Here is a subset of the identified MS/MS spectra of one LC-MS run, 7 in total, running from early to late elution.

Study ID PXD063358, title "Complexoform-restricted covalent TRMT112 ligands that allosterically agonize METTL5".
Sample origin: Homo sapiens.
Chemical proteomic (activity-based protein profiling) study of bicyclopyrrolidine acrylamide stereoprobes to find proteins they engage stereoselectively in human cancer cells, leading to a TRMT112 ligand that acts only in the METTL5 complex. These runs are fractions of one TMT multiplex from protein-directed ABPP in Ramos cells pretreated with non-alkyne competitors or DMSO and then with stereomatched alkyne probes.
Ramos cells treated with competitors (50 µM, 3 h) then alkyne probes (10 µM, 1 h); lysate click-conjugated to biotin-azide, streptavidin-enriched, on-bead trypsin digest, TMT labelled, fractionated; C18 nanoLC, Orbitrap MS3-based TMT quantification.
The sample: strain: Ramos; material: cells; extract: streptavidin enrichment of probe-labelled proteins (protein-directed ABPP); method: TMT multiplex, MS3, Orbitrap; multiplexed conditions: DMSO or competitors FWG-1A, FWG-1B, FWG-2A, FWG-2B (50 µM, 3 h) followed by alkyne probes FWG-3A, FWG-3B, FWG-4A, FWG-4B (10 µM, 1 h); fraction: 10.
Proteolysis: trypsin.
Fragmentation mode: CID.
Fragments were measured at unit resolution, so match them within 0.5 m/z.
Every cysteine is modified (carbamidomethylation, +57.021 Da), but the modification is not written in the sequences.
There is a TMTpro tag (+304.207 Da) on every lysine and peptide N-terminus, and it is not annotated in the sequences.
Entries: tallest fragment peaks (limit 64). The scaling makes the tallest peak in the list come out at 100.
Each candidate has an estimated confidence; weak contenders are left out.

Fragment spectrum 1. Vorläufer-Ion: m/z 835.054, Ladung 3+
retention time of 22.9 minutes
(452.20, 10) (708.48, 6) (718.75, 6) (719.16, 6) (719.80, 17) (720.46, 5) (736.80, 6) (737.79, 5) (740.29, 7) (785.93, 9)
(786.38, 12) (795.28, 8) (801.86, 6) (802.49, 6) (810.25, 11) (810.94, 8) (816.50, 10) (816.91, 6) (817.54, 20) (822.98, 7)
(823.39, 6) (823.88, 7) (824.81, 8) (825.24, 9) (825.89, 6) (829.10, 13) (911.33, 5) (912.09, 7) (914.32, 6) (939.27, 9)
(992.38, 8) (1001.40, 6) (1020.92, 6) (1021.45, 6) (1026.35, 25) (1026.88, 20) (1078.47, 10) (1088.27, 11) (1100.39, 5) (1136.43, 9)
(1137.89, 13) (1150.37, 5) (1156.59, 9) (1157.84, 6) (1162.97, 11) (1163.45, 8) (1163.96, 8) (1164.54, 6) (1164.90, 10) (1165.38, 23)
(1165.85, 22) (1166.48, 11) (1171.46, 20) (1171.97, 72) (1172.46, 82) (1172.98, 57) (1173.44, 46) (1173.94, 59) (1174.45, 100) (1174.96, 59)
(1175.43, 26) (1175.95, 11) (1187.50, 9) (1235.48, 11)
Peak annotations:
- 740.29: y8+
- 914.32: y10+
- 1001.40: y11+
- 1088.27: y12+
- 1235.48: y13+
- 939.27: y22++
- 1026.35: y24++
- 452.20: b1+
- 708.48: b13++
- 795.28: b15++
- 992.38: b19++
- 1020.92: b20++
- 1078.47: b22++
- 1165.38: b24++
- 786.38: b15-H2O++
- 810.25: y18++ or y9-NH3+
- 829.10: precursor-H2O+++
Peptide matches:
1. FSSSGGGGGGGRFSSSSGYGGGSSR | high

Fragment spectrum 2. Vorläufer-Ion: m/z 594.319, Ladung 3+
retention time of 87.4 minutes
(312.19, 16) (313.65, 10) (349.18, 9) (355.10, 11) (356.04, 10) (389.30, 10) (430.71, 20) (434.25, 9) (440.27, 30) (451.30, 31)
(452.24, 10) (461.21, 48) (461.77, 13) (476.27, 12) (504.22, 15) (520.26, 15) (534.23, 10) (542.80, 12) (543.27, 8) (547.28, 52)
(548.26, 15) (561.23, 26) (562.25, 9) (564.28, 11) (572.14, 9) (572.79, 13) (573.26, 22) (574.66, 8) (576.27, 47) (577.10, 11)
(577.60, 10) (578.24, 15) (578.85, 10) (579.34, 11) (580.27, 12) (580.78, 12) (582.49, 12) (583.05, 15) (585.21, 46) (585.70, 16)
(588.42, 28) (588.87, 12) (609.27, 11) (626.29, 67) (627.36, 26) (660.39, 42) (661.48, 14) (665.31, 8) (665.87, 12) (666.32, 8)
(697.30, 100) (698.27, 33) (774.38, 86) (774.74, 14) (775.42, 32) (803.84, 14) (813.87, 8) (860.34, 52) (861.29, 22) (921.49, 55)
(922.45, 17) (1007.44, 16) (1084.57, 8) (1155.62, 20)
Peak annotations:
- 312.19: y2+
- 440.27: y3+
- 626.29: y4+
- 313.65: y4++
- 697.30: y5+
- 349.18: y5++
- 860.34: y6+
- 430.71: y6++
- 1007.44: y7+
- 504.22: y7++
- 561.23: y8++
- 434.25: b1+
- 547.28: b2+
- 660.39: b3+
- 774.38: b4+
- 921.49: b5+
- 461.21: b5++
- 1084.57: b6+
- 542.80: b6++
- 1155.62: b7+
- 578.24: b7++
- 803.84: b10++
- 588.42: precursor-H2O+++
- 548.26: b2+ isotope
- 627.36: y4+ isotope
- 661.48: b3+ isotope
- 698.27: y5+ isotope
- 861.29: y6+ isotope
- 922.45: b5+ isotope
Peptide matches:
1. ELLNFYAWQHR | very high

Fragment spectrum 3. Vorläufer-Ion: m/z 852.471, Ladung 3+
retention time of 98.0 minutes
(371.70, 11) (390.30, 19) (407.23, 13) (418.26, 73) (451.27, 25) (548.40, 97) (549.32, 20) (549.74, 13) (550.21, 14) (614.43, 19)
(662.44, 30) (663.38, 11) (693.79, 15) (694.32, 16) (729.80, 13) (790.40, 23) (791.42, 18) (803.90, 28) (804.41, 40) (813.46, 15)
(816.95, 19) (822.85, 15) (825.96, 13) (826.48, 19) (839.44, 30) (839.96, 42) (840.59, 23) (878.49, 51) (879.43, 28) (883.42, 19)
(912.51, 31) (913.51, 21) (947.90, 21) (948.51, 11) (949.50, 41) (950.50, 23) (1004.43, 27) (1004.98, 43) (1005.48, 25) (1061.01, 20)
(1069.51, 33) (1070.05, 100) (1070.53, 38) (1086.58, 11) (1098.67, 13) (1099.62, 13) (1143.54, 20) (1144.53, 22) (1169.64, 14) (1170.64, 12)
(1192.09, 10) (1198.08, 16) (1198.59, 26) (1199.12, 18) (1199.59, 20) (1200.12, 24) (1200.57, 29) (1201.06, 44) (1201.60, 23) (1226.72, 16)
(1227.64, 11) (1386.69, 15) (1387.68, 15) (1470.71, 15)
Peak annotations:
- 451.27: y1+
- 548.40: y2+
- 662.44: y3+
- 791.42: y4+
- 878.49: y5+
- 949.50: y6+
- 1086.58: y7+
- 1143.54: y8+
- 1386.69: y10+
- 694.32: y10++
- 822.85: y12++
- 1070.05: y17++
- 418.26: b1+
- 614.43: b3+
- 813.46: b5+
- 912.51: b6+
- 1098.67: b7+
- 1169.64: b8+
- 1226.72: b9+
- 804.41: b12++
- 839.96: b13++
- 883.42: b14++
- 1004.98: b16++
- 390.30: a1+
- 549.32: y2+ isotope
- 663.38: y3+ isotope
- 879.43: y5+ isotope
- 913.51: b6+ isotope
- 950.50: y6+ isotope
- 1170.64: b8+ isotope
- 1227.64: b9+ isotope
- 1387.68: y10+ isotope
Peptide matches:
1. IPVQAVWAGWGHASENPK | very high

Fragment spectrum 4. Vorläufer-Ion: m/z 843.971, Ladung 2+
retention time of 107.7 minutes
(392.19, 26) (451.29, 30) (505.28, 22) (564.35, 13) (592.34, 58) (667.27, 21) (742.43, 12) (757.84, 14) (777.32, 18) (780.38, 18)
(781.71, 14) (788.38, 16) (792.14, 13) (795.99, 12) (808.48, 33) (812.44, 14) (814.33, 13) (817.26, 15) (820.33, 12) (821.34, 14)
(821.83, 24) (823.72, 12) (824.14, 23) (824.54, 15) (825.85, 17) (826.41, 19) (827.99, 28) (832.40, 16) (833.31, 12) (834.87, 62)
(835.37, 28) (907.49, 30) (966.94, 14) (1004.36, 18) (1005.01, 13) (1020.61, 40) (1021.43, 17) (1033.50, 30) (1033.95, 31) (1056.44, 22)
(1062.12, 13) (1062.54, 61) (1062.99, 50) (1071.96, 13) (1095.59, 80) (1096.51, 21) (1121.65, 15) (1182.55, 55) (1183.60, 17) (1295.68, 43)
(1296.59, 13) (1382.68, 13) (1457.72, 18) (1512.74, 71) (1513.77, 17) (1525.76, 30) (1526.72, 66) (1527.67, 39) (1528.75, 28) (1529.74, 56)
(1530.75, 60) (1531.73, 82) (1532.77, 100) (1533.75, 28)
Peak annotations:
- 667.27: y5+
- 780.38: y6+
- 1095.59: y9+
- 1182.55: y10+
- 1295.68: y11+
- 392.19: b1+
- 505.28: b2+
- 592.34: b3+
- 907.49: b6+
- 1020.61: b7+
- 1121.65: b8+
- 1512.74: b11+
- 564.35: a3+
- 808.48: a5+
- 834.87: precursor-H2O++
- 1021.43: b7+ isotope
- 1096.51: y9+ isotope
- 1183.60: y10+ isotope
- 1296.59: y11+ isotope
- 1513.77: b11+ isotope
Peptide matches:
1. SLSPFAITYLDR | very high

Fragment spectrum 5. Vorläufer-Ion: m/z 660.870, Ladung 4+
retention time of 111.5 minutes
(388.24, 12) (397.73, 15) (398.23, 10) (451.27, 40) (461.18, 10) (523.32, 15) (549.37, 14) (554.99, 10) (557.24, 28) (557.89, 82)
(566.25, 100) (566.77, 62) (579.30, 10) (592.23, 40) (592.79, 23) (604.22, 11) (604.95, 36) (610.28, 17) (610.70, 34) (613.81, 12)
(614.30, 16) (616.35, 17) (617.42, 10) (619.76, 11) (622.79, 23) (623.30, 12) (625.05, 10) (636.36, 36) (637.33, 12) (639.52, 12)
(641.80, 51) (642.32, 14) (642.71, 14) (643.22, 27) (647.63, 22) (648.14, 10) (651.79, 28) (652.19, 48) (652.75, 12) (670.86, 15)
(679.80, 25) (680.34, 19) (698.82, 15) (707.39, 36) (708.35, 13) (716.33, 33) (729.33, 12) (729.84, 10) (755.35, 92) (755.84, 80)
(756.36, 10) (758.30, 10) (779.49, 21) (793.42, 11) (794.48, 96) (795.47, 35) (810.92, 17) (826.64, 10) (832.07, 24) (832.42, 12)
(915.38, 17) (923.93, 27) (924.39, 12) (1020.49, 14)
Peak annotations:
- 579.30: y2+
- 566.25: y8++
- 622.79: y9++
- 679.80: y10++
- 729.33: y11++
- 810.92: y12++
- 923.93: y14++
- 523.32: b2+
- 707.39: b4+
- 794.48: b5+
- 1020.49: b7+
- 641.80: b9++
- 698.82: b10++
- 755.35: b11++
- 636.36: y3+ or b3+
- 708.35: b4+ isotope
- 795.47: b5+ isotope
Peptide matches:
1. AFLASPEYVNLPINGNGKQ | very high

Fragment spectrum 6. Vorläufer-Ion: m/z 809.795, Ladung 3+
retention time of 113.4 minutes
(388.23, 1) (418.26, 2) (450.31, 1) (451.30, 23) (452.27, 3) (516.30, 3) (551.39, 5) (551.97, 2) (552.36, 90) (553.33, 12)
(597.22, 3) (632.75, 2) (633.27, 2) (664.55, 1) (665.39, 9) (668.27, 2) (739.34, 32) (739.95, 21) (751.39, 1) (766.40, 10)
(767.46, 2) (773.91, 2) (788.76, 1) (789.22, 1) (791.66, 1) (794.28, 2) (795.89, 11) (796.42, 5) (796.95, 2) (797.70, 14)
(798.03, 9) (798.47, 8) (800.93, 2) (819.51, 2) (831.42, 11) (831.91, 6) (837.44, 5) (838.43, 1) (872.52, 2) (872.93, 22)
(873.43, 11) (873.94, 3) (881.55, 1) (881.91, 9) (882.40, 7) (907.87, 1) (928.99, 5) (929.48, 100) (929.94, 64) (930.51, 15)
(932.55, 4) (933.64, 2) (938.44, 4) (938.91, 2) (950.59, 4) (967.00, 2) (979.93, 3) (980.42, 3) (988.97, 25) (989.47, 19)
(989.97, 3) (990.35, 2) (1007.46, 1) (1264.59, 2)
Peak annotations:
- 451.30: y1+
- 552.36: y2+
- 665.39: y3+
- 766.40: y4+
- 950.59: y6+
- 418.26: b1+
- 751.39: b4+
- 597.22: b9++
- 1264.59: b10+
- 632.75: b10++
- 739.34: b12++
- 795.89: b13++
- 831.42: b14++
- 881.91: b15++
- 938.44: b16++
- 988.97: b17++
- 819.51: y5-H2O+
- 932.55: y6-H2O+
- 872.93: b15-H2O++
- 929.48: b16-H2O++
- 452.27: y1+ isotope
- 553.33: y2+ isotope
- 767.46: y4+ isotope
- 933.64: y6-H2O+ isotope
Peptide matches:
1. ISVM(+15.99)GGEQAANVLATITK | very high

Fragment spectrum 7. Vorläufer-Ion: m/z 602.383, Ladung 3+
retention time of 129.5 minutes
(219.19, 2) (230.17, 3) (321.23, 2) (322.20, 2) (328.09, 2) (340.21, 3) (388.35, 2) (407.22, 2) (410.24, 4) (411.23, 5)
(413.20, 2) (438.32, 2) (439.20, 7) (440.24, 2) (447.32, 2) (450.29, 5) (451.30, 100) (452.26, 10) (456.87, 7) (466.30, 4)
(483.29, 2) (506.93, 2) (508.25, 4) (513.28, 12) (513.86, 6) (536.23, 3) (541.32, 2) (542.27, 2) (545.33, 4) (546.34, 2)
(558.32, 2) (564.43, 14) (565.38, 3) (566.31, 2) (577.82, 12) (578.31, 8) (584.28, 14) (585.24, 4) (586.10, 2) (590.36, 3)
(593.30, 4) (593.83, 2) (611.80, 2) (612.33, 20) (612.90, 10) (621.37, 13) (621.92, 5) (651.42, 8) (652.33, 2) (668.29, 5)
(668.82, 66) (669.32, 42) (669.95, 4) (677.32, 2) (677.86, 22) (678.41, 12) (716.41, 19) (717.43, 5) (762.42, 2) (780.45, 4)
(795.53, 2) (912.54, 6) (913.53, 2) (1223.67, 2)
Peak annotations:
- 451.30: y1+
- 564.43: y2+
- 651.42: y3+
- 780.45: y4+
- 545.33: y7++
- 716.41: b4+
- 407.22: b5++
- 912.54: b6+
- 456.87: b6++
- 513.28: b7++
- 577.82: b8++
- 621.37: b9++
- 677.86: b10++
- 762.42: y4-H2O+
- 795.53: b5-H2O+
- 1223.67: b9-H2O+
- 612.33: b9-H2O++
- 668.82: b10-H2O++
- 452.26: y1+ isotope
- 565.38: y2+ isotope
- 652.33: y3+ isotope
- 717.43: b4+ isotope
- 913.53: b6+ isotope
Peptide matches:
1. QGLLPVLESLK | very high